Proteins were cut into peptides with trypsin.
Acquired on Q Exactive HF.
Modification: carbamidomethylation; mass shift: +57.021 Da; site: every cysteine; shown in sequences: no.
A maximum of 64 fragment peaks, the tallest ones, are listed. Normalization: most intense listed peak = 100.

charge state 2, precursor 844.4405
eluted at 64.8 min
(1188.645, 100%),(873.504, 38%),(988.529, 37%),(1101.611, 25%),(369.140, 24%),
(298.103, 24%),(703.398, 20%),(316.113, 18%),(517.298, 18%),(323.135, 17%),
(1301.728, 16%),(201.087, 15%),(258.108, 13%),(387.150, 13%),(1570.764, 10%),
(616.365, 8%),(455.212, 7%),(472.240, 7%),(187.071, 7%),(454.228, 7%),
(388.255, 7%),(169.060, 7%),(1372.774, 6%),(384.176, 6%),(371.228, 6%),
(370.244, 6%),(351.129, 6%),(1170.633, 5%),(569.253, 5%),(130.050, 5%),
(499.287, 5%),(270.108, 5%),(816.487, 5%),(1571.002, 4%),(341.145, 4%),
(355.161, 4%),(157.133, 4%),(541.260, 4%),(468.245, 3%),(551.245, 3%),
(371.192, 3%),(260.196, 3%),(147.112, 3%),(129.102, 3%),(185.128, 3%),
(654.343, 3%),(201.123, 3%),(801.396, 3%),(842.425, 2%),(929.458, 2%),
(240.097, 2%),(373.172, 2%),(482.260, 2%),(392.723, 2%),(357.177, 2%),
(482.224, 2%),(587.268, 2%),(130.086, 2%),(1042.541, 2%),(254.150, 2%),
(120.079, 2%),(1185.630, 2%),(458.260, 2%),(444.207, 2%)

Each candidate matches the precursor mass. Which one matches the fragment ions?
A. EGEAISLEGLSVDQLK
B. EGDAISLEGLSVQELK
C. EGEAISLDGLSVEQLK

Best fit: C
b and y ions that find a matching peak: 12 for A, 8 for B and 17 for C.

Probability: 99%
Peak identities: 129.10 = y1-H2O; 130.09 = y1-NH3; 147.11 = y1; 157.13 = int. AI-CO; 169.06 = b2-H2O; 185.13 = int. AI; 187.07 = b2; 201.09 = int. EA; 201.12 = int. IS; 240.10 = int. EQ-H2O; 258.11 = int. EQ; 260.20 = y2; 298.10 = b3-H2O; 316.11 = b3; 357.18 = int. VEQ; 369.14 = b4-H2O; 370.24 = y3-H2O; 371.19 = int. EQL; 371.23 = y3-NH3; 373.17 = int. SLDG; 387.15 = b4; 388.26 = y3; 444.21 = int. SVEQ; 482.22 = b5-H2O; 499.29 = y4-H2O; 517.30 = y4; 569.25 = b6-H2O; 587.27 = b6; 616.37 = y5; 703.40 = y6; 816.49 = y7; 873.50 = y8; 988.53 = y9; 1101.61 = y10; 1170.63 = y11-H2O; 1188.65 = y11; 1301.73 = y12; 1372.77 = y13